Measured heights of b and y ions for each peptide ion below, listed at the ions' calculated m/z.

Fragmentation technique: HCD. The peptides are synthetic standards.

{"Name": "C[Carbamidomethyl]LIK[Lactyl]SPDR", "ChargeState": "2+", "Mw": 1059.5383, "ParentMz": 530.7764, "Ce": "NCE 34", "ions": [[787.43,1.000,"y6"],[674.35,0.732,"y5"],[175.12,0.466,"y1"],[474.23,0.450,"y4"],[387.20,0.198,"y3"],[900.51,0.071,"y7"],[394.22,0.048,"y6²⁺"],[337.68,0.034,"y5²⁺"],[290.15,0.022,"y2"]]}

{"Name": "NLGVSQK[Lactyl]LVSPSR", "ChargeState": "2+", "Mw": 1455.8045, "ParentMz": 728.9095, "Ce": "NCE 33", "ions": [[1073.59,1.000,"y9"],[1229.68,0.638,"y11"],[446.24,0.589,"y4"],[228.13,0.576,"b2"],[285.16,0.401,"b3"],[858.50,0.274,"y7"],[658.39,0.274,"y6"],[359.20,0.255,"y3"],[545.30,0.234,"y5"],[986.56,0.178,"y8"],[1172.66,0.152,"y10"],[175.12,0.123,"y1"],[384.22,0.087,"b4"],[799.43,0.031,"b7"],[493.79,0.018,"y8²⁺"]]}

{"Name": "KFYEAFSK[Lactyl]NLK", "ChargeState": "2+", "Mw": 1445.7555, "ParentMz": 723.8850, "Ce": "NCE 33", "ions": [[1171.60,1.000,"y9"],[1318.67,0.723,"y10"],[1008.54,0.480,"y8"],[808.46,0.435,"y6"],[147.11,0.382,"y1"],[879.49,0.379,"y7"],[661.39,0.378,"y5"],[276.17,0.259,"b2"],[574.36,0.248,"y4"],[374.24,0.193,"y3"],[639.31,0.131,"b5"],[1300.66,0.121,"b10"],[260.20,0.103,"y2"]]}

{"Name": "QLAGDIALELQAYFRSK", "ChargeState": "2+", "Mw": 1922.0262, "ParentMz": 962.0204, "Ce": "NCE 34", "ions": [[242.15,1.000,"b2"],[485.24,0.513,"b5"],[911.48,0.483,"b9"],[147.11,0.307,"y1"],[1024.57,0.229,"b10"],[1152.63,0.203,"b11"],[370.21,0.195,"b4"],[669.36,0.192,"b7"],[313.19,0.168,"b3"]]}

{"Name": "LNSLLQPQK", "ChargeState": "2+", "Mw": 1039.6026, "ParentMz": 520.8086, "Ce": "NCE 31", "ions": [[372.22,1.000,"y3"],[147.11,0.518,"y1"],[613.37,0.386,"y5"],[813.48,0.337,"y7"],[228.13,0.316,"b2"],[927.53,0.233,"y8"],[315.17,0.206,"b3"],[500.28,0.174,"y4"],[726.45,0.127,"y6"],[275.17,0.073,"y2"],[428.25,0.043,"b4"],[307.19,0.027,"y5²⁺"],[669.39,0.017,"b6"],[464.27,0.017,"y8²⁺"],[407.25,0.013,"y7²⁺"]]}

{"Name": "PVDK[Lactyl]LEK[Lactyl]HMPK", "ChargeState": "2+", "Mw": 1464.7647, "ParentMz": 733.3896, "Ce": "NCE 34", "ions": [[244.17,1.000,"y2"],[147.11,0.612,"y1"],[625.36,0.191,"b5"],[512.26,0.118,"y4"],[512.27,0.118,"b4"],[197.13,0.092,"b2"],[754.40,0.091,"b6"],[1319.67,0.046,"b10"],[312.16,0.019,"b3"]]}

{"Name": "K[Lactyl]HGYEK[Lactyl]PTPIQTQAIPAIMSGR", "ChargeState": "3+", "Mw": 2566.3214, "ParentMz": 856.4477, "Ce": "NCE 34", "ions": [[731.39,1.000,"y7"],[887.43,0.498,"b6"],[915.51,0.287,"y9"],[1144.61,0.258,"y11"],[1085.53,0.219,"b8"],[844.47,0.214,"y8"],[1043.57,0.175,"y10"],[1272.67,0.169,"y12"],[687.31,0.163,"b5"],[338.18,0.160,"b2"],[1295.66,0.129,"b10"],[175.12,0.095,"y1"],[862.44,0.056,"b14²⁺"],[366.20,0.056,"y7²⁺"],[634.33,0.055,"y6"],[563.30,0.054,"y5"],[450.21,0.053,"y4"],[1482.81,0.049,"y14"],[543.27,0.045,"b8²⁺"],[558.27,0.045,"b4"],[444.22,0.039,"b6²⁺"],[395.20,0.038,"b3"],[762.89,0.036,"b12²⁺"],[319.17,0.031,"y3"],[648.34,0.027,"b10²⁺"],[1385.76,0.026,"y13"],[591.79,0.025,"b9²⁺"],[1423.72,0.024,"b11"],[984.48,0.019,"b7"],[492.74,0.018,"b7²⁺"],[1524.77,0.012,"b12"],[232.14,0.012,"y2"],[422.74,0.012,"y8²⁺"]]}

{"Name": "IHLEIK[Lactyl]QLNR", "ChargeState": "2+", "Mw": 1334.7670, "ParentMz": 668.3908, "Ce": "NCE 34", "ions": [[1085.63,1.000,"y8"],[251.15,0.662,"b2"],[972.55,0.559,"y7"],[611.85,0.328,"y9²⁺"],[843.50,0.214,"y6"],[364.23,0.189,"b3"],[730.42,0.166,"y5"],[493.28,0.081,"b4"],[530.30,0.065,"y4"],[175.12,0.063,"y1"],[289.16,0.029,"y2"],[402.25,0.028,"y3"],[606.36,0.020,"b5"],[1222.69,0.019,"y9"],[934.54,0.017,"b7"],[806.48,0.016,"b6"],[1047.62,0.005,"b8"],[543.32,0.004,"y8²⁺"],[422.26,0.003,"y6²⁺"],[365.71,0.002,"y5²⁺"]]}

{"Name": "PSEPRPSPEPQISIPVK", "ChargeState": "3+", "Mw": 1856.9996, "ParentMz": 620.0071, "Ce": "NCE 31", "ions": [[441.28,1.000,"y8²⁺"],[343.23,0.639,"y3"],[147.11,0.635,"y1"],[977.47,0.627,"b9"],[489.24,0.522,"b9²⁺"],[664.34,0.373,"b6"],[185.09,0.327,"b2"],[543.35,0.225,"y5"],[656.43,0.194,"y6"],[784.49,0.176,"y7"],[376.19,0.175,"b7²⁺"],[772.94,0.153,"y14²⁺"],[837.46,0.125,"y15²⁺"],[881.55,0.124,"y8"],[314.13,0.075,"b3"],[411.19,0.071,"b4"],[806.92,0.065,"b15²⁺"],[701.85,0.054,"b13²⁺"],[601.79,0.053,"b11²⁺"],[456.32,0.045,"y4"],[246.18,0.023,"y2"]]}

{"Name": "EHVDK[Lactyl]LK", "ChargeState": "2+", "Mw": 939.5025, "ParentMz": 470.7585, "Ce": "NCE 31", "ions": [[674.41,1.000,"y5"],[406.24,0.726,"y6²⁺"],[575.34,0.611,"y4"],[267.11,0.564,"b2"],[147.11,0.500,"y1"],[460.31,0.240,"y3"],[366.18,0.172,"b3"],[260.20,0.158,"y2"],[681.32,0.070,"b5"],[794.40,0.059,"b6"],[481.20,0.045,"b4"],[811.47,0.032,"y6"]]}

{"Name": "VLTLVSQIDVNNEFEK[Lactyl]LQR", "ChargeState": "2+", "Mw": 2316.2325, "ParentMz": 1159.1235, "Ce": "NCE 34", "ions": [[314.21,1.000,"b3"],[1791.89,0.776,"y14"],[1463.71,0.763,"y11"],[1348.69,0.618,"y10"],[175.12,0.605,"y1"],[213.16,0.564,"b2"],[1249.62,0.564,"y9"],[1576.80,0.416,"y12"],[616.38,0.359,"y4"],[892.49,0.354,"y6"],[427.29,0.293,"b4"],[1135.57,0.246,"y8"],[416.26,0.195,"y3"],[1890.96,0.152,"y15"],[745.42,0.133,"y5"],[1704.86,0.126,"y13"],[526.36,0.110,"b5"],[303.18,0.106,"y2"]]}

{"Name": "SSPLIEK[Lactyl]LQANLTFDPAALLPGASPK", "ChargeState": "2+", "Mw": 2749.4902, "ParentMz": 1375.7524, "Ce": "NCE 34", "ions": [[556.31,1.000,"y6"],[1021.60,0.365,"y11"],[244.17,0.285,"y2"],[669.39,0.242,"y7"],[385.21,0.159,"b4"],[331.20,0.145,"y3"],[498.29,0.120,"b5"],[827.45,0.113,"b7"],[272.12,0.083,"b3"],[147.11,0.079,"y1"]]}

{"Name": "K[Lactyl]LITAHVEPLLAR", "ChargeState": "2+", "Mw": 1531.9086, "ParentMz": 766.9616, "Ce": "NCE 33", "ions": [[934.55,1.000,"y8"],[1106.63,0.972,"y10"],[314.21,0.673,"b2"],[569.38,0.633,"y5"],[797.49,0.615,"y7"],[1005.58,0.596,"y9"],[1219.72,0.568,"y11"],[698.42,0.496,"y6"],[467.78,0.358,"y8²⁺"],[610.36,0.293,"y11²⁺"],[427.29,0.270,"b3"],[175.12,0.243,"y1"],[553.82,0.216,"y10²⁺"],[736.44,0.121,"b6"],[835.50,0.097,"b7"],[964.55,0.092,"b8"],[503.30,0.088,"y9²⁺"],[246.16,0.077,"y2"],[666.90,0.073,"y12²⁺"],[528.34,0.069,"b4"],[1332.80,0.054,"y12"],[599.38,0.048,"b5"],[1287.77,0.043,"b11"],[531.30,0.036,"b9²⁺"],[1174.68,0.029,"b10"],[359.24,0.025,"y3"]]}